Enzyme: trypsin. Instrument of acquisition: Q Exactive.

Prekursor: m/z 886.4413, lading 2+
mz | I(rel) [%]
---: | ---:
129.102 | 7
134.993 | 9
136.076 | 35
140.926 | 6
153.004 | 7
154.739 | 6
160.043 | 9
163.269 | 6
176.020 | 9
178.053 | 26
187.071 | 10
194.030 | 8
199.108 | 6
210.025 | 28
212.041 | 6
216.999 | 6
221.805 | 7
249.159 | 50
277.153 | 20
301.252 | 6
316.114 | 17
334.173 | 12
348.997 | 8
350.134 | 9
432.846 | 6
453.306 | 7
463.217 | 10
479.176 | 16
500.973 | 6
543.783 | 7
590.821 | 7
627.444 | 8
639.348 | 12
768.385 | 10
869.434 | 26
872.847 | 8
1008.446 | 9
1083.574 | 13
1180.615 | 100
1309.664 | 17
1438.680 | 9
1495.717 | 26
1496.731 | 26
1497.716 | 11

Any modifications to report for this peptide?
No modifications to list.

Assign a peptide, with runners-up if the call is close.
LYGEEPTLTETSLYR (prob. 0.99)

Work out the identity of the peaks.
imm(Y) at 136.076, GE internal at 187.071, PT internal at 199.108, a2 at 249.159, b2 at 277.153, GEE internal at 316.114, b3 at 334.173, YGE internal at 350.134, b4 at 463.217, YGEE internal at 479.176, y10++ at 590.821, y5 at 639.348, y6 at 768.385, y7 at 869.434, y9 at 1083.574, y10 at 1180.615, y11 at 1309.664, y12 at 1438.680, y13 at 1495.717, y13 isotope at 1496.731